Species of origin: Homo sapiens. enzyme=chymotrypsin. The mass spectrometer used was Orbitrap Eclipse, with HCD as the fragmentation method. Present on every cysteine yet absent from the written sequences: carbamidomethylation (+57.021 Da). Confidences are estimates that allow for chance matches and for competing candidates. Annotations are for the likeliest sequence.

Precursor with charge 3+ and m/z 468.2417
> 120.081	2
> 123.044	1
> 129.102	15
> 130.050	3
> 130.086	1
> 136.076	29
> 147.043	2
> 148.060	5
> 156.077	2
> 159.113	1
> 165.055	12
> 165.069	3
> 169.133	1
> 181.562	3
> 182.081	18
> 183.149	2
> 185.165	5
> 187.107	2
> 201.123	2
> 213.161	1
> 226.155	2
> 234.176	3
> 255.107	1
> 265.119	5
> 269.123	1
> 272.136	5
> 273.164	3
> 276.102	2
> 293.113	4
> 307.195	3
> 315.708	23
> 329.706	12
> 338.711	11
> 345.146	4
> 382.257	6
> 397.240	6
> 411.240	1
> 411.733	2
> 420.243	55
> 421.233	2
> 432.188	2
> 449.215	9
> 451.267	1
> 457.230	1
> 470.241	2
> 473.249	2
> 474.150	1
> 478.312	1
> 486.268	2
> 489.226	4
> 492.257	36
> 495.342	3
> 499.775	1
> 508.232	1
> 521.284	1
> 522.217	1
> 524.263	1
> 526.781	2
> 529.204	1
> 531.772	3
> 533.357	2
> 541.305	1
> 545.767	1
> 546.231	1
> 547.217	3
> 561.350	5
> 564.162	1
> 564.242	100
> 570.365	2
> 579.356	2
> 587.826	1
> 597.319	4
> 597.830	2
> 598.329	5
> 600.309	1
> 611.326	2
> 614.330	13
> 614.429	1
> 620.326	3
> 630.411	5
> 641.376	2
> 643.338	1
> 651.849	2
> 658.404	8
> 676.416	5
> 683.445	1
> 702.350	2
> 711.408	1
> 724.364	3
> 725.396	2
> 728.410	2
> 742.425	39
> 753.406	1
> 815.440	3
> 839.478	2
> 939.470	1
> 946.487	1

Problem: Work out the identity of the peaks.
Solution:
| m/z | ion |
|---|---|
| 182.081 | y1 +Y |
| 345.146 | y2 +Y |
| 614.330 | y4 +RI |
| 742.425 | y5 +K |
| 839.478 | y6 +P |
| 420.243 | y6++ |
| 620.326 | y9++ +ERD |
| 293.113 | b2 +YE |
| 449.215 | b3 +R |
| 564.242 | b4 +D |
| 473.249 | b7++ +PKR |
| 611.326 | b9++ +IY |
| 725.396 | y5-NH3 |
| 411.733 | y6-NH3++ |
| 432.188 | b3-NH3 |
| 546.231 | b4-H2O |
| 547.217 | b4-NH3 |
| 265.119 | a2 |
| 226.155 | int PK |
| 272.136 | int RD |
| 382.257 | int PKR |
| 495.342 | int PKRI |
| 561.350 | int KRIY |
| 658.404 | int PKRIY |
| 136.076 | imm Y |

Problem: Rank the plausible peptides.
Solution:
- YERDPKRIYY: 99%

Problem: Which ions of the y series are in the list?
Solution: y1, y2, y4, y5, y6 and y9.

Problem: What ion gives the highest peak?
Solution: The peak at m/z 564.242 is the ion b4, which here means the first 4 residues (YERD), charge 1+.